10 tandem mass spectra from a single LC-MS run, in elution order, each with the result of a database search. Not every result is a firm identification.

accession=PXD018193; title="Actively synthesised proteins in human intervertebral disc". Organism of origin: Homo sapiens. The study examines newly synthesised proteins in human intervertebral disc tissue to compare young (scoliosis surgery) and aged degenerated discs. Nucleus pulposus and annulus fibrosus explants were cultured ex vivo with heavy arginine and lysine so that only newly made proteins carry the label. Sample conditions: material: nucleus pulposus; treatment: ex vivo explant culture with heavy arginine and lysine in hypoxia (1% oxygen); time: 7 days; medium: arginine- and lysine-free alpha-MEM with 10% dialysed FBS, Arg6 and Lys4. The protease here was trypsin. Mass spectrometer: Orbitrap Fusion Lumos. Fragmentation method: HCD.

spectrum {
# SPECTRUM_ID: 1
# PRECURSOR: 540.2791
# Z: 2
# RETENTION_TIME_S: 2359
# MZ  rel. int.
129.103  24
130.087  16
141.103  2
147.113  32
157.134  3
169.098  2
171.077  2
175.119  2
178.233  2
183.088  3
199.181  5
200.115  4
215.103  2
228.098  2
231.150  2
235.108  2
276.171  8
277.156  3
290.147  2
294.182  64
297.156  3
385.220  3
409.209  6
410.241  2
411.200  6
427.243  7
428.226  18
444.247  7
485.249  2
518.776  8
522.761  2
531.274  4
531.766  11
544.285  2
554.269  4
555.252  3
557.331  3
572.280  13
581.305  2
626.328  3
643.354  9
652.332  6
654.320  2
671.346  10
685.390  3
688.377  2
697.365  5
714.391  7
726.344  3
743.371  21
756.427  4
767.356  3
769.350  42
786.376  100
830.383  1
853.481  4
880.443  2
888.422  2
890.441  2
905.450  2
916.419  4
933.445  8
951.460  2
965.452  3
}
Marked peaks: 147.113 is y1, 294.182 is y2, 409.209 is y3, 652.332 is y6, 767.356 is y7, 880.443 is y8, 200.115 is b1, 428.226 is b3, 485.249 is b4, 572.280 is b5, 671.346 is b6, 786.376 is b7, 933.445 is b8, 129.103 is y1-H2O, 130.087 is y1-NH3, 276.171 is y2-H2O, 277.156 is y2-NH3, 411.200 is b3-NH3, 554.269 is b5-H2O, 555.252 is b5-NH3, 654.320 is b6-NH3, 769.350 is b7-NH3, 916.419 is b8-NH3, 544.285 is a5, 643.354 is a6, 905.450 is a8, 531.274 is parent-H2O++, 531.766 is parent-NH3++, 215.103 is int(VD)
Proposed peptide: [+43.0058]-RLDGSVDFK
Certainty: probable
Monoisotopic mass: 1078.5407 Da | Precursor mass error: +2.7 ppm | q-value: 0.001

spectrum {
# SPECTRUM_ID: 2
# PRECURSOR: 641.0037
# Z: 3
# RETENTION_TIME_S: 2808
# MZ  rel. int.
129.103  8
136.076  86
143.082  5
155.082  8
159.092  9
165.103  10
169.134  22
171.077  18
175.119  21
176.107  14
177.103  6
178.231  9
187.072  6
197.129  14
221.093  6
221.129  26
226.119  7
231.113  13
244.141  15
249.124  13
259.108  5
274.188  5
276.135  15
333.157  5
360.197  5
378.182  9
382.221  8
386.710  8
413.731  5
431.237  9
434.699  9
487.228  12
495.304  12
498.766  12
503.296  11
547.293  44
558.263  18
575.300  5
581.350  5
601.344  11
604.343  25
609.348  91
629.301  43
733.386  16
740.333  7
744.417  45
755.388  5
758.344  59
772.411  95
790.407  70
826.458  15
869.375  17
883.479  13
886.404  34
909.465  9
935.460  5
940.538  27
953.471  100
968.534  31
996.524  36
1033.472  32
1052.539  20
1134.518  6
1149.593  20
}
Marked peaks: 175.119 is y1, 274.188 is y2, 503.296 is y4, 604.343 is y5, 733.386 is y6, 790.407 is y7, 953.471 is y8, 1052.539 is y9, 1149.593 is y10, 575.300 is y10++, 382.221 is b3, 495.304 is b4, 609.348 is b5, 772.411 is b6, 386.710 is b6++, 968.534 is b8, 935.460 is y8-H2O, 755.388 is b6-NH3, 581.350 is a5, 744.417 is a6, 940.538 is a8, 169.134 is int(PV-CO), 187.072 is int(GE), 197.129 is int(PV), 221.093 is int(YG), 136.076 is Y immonium
Proposed peptide: [+57.0215]-RPALNYPVYGETTQVR
Certainty: likely

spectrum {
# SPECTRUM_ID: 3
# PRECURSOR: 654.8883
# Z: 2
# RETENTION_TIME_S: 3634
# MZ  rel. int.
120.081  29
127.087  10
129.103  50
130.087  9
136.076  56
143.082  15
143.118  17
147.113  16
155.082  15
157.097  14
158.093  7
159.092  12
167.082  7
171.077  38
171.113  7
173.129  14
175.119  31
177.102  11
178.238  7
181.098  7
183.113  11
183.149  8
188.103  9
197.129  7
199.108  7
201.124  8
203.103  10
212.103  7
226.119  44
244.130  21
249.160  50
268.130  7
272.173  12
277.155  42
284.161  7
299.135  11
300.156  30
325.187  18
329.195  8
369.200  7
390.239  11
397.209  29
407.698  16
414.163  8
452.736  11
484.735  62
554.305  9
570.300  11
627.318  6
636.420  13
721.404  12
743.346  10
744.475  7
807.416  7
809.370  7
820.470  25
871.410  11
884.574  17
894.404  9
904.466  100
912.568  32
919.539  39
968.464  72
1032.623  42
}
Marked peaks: 203.103 is y2, 300.156 is y3, 397.209 is y4, 721.404 is y7, 820.470 is y8, 919.539 is y9, 1032.623 is y10, 277.155 is b2, 390.239 is b3, 744.475 is b6, 912.568 is b8, 249.160 is a2, 884.574 is a8, 136.076 is Y immonium
Proposed peptide: YLIVVRPAPPPS
Certainty: confident
Monoisotopic mass: 1307.7602 Da | Precursor mass error: +1.4 ppm | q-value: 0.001 | Cleavage: one end was not made by the enzyme

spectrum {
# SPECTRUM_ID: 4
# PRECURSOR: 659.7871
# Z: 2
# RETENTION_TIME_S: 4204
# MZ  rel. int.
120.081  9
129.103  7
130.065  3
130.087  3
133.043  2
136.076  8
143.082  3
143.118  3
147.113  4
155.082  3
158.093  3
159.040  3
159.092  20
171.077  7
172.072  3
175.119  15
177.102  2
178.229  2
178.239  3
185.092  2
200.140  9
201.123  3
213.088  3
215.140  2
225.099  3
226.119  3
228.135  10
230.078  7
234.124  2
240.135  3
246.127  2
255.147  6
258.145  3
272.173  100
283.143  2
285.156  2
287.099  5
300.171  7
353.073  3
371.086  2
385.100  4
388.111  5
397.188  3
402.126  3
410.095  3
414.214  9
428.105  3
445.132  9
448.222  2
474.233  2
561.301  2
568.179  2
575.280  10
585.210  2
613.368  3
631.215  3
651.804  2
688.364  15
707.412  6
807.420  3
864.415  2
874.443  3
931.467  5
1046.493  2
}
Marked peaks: 175.119 is y1, 272.173 is y2, 474.233 is y4, 575.280 is y5, 688.364 is y6, 874.443 is y7, 931.467 is y8, 1046.493 is y9, 159.040 is b1, 388.111 is b3, 445.132 is b4, 631.215 is b5, 158.093 is y1-NH3, 255.147 is y2-NH3, 371.086 is b3-NH3, 428.105 is b4-NH3, 185.092 is int(DP-CO), 213.088 is int(DP), 215.140 is int(LT), 230.078 is int(ND), 287.099 is int(NDG), 300.171 is int(WL), 159.092 is W immonium
Proposed peptide: [+43.0058]-DNDGWLTSDPR
Certainty: probable
Monoisotopic mass: 1317.5586 Da | Precursor mass error: +0.8 ppm | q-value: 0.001

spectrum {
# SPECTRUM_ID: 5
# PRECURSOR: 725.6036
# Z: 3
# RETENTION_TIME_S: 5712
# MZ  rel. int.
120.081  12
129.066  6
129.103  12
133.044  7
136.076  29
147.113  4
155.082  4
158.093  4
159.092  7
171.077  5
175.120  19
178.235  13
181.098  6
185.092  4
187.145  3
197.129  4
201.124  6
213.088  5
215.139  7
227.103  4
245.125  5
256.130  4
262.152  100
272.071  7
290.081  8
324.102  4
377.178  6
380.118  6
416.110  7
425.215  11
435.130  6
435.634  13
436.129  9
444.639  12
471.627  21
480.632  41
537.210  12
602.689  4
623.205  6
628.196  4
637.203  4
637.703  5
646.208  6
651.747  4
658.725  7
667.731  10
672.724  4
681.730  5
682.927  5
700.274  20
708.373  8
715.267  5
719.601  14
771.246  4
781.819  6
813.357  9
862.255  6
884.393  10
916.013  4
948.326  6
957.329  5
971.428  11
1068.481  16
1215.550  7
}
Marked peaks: 175.120 is y1, 262.152 is y2, 377.178 is y3, 537.210 is y4, 700.274 is y5, 813.357 is y6, 884.393 is y7, 971.428 is y8, 1068.481 is y9, 1215.550 is y10, 781.819 is y13++, 290.081 is b2, 158.093 is y1-NH3, 245.125 is y2-NH3, 272.071 is b2-H2O, 435.130 is b3-H2O, 719.601 is parent-H2O+++, 185.092 is int(PS), 256.130 is int(PSA), 324.102 is int(C[+57.0215]Y), 120.081 is F immonium, 133.044 is C(cam) immonium, 136.076 is Y immonium
Proposed peptide: EC[+57.0215]YC[+57.0215]PPDFPSALYC[+57.0215]DSR and a calcium ion in place of two protons (+37.947 Da), position not fixed by the fragments
Certainty: probable

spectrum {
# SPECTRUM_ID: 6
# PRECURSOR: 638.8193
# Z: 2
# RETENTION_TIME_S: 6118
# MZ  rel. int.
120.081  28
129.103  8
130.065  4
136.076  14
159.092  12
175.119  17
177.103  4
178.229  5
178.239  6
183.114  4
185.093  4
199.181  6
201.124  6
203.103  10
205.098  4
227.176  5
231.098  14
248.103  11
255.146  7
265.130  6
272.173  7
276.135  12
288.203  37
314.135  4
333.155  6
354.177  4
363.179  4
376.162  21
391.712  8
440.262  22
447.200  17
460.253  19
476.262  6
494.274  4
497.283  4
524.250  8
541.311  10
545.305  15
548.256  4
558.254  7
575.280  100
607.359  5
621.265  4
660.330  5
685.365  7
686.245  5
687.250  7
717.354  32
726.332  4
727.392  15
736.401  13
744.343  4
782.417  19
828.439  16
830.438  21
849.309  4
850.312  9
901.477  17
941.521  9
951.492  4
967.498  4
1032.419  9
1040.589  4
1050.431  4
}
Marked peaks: 175.119 is y1, 288.203 is y2, 545.305 is y5, 660.330 is y6, 717.354 is y7, 830.438 is y8, 901.477 is y9, 248.103 is b2, 376.162 is b3, 447.200 is b4, 460.253 is int(FQAL), 120.081 is F immonium
Proposed peptide: [+43.0058]-GFQALGDAADIR
Certainty: probable
Monoisotopic mass: 1275.6208 Da | Precursor mass error: +2.6 ppm | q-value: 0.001

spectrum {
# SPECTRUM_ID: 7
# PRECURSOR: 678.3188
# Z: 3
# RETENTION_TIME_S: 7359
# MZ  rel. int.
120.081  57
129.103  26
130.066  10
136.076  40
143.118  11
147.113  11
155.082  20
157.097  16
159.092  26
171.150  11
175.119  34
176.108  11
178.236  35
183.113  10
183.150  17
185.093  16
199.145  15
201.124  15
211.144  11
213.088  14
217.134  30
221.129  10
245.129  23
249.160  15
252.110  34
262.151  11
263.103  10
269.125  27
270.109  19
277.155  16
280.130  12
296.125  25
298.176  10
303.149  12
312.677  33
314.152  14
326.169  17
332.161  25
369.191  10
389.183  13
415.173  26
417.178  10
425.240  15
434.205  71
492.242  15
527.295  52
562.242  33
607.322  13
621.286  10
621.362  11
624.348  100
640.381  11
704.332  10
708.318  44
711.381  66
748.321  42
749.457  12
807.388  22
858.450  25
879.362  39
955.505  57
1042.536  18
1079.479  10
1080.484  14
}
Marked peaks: 175.119 is y1, 262.151 is y2, 492.242 is y4, 621.286 is y5, 708.318 is y6, 807.388 is y7, 155.082 is b2, 120.081 is F immonium
Proposed peptide: PGFFSPM[+15.9949]LGEFVSETESR
Certainty: likely
Alternative assignments: P[+15.9949]GFFSPMLGEFVSETESR [unlikely]; PGFFSP[+15.9949]MLGEFVSETESR [unlikely]

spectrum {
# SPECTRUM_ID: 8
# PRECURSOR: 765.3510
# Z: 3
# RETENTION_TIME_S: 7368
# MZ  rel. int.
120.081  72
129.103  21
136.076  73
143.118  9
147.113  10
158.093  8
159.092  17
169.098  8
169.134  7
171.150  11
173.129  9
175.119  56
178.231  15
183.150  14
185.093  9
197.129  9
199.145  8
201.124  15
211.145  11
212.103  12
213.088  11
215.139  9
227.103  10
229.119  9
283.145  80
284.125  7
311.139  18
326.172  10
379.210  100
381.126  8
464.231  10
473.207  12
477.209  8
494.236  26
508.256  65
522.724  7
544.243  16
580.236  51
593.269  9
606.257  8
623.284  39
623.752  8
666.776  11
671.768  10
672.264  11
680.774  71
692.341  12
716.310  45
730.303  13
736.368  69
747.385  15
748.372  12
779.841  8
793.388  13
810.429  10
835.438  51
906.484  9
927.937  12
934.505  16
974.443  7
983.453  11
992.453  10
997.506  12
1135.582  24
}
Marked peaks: 175.119 is y1, 508.256 is y4, 623.284 is y5, 736.368 is y6, 835.438 is y7, 934.505 is y8, 1135.582 is y10, 927.937 is y17++, 992.453 is y18++, 311.139 is b2, 158.093 is y1-NH3, 606.257 is y5-NH3, 983.453 is y18-H2O++, 283.145 is a2, 171.150 is int(VV-CO), 199.145 is int(VV), 201.124 is int(LD-CO), 229.119 is int(LD), 284.125 is int(EGP), 120.081 is F immonium, 136.076 is Y immonium
Proposed peptide: FYEGPELVADSNVVLDTTMR + a calcium ion in place of two protons (+37.947 Da) (site open)
Certainty: possible

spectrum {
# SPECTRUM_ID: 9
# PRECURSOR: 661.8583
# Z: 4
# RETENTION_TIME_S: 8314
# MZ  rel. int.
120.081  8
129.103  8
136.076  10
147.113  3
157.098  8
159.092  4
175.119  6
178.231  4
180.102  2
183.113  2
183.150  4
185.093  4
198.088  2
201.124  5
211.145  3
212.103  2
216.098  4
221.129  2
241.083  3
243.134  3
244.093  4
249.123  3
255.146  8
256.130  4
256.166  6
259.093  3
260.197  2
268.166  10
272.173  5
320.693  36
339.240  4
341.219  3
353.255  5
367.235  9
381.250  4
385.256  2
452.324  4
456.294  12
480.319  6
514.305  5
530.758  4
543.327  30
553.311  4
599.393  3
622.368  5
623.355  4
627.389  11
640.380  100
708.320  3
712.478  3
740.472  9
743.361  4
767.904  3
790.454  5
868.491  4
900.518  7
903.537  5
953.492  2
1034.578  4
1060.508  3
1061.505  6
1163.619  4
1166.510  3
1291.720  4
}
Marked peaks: 175.119 is y1, 272.173 is y2, 385.256 is y3, 456.294 is y4, 543.327 is y5, 640.380 is y6, 320.693 is y6++, 868.491 is y8, 211.145 is b2, 268.166 is b3, 381.250 is b4, 480.319 is b5, 627.389 is b6, 740.472 is b7, 903.537 is b8, 1034.578 is b9, 1163.619 is b10, 1291.720 is b11, 767.904 is b13++, 953.492 is b16++, 255.146 is y2-NH3, 622.368 is y6-H2O, 623.355 is y6-NH3, 183.150 is a2, 353.255 is a4, 452.324 is a5, 599.393 is a6, 712.478 is a7, 157.098 is int(PS-CO), 185.093 is int(PS), 216.098 is int(N[+0.9840]Q-CO), 241.083 is int(EE-H2O), 243.134 is int(LE), 244.093 is int(N[+0.9840]Q), 256.130 is int(PSA), 259.093 is int(EE), 367.235 is int(PGLV), 514.305 is int(PGLVF), 120.081 is F immonium, 136.076 is Y immonium
Proposed peptide: LPGLVFLYMEKN[+0.9840]QLEEVPSALPR
Certainty: likely
Alternative assignments: LPGLVFLYMEKNQ[+0.9840]LEEVPSALPR [unlikely]

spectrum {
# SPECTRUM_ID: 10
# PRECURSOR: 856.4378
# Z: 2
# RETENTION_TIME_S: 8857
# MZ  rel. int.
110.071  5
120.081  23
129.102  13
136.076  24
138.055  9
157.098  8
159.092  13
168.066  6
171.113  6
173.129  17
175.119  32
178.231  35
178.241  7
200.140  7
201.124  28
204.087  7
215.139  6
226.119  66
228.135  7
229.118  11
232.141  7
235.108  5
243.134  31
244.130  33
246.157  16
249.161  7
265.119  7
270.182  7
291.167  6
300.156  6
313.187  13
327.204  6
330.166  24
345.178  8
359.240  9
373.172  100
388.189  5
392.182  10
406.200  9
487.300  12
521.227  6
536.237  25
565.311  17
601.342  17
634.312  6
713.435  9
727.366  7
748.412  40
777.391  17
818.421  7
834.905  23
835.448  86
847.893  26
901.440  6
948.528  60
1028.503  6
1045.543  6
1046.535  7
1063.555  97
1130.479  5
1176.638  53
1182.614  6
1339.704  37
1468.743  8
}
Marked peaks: 175.119 is y1, 246.157 is y2, 359.240 is y3, 487.300 is y4, 601.342 is y5, 748.412 is y6, 835.448 is y7, 948.528 is y8, 1063.555 is y9, 1176.638 is y10, 1339.704 is y11, 1468.743 is y12, 244.130 is b2, 373.172 is b3, 536.237 is b4, 818.421 is y7-NH3, 1045.543 is y9-H2O, 1046.535 is y9-NH3, 226.119 is b2-H2O, 345.178 is a3, 173.129 is int(LS-CO), 201.124 is int(LS), 215.139 is int(LE-CO), 229.118 is int(LD), 235.108 is int(SF), 243.134 is int(LE), 313.187 is int(QIA), 388.189 is int(LEY-H2O), 392.182 is int(YLD), 406.200 is int(LEY), 521.227 is int(EYLD), 120.081 is F immonium, 136.076 is Y immonium
Proposed peptide: [+43.0058]-SLEYLDLSFNQIAR
Certainty: probable
Monoisotopic mass: 1710.8577 Da | Precursor mass error: +2.0 ppm | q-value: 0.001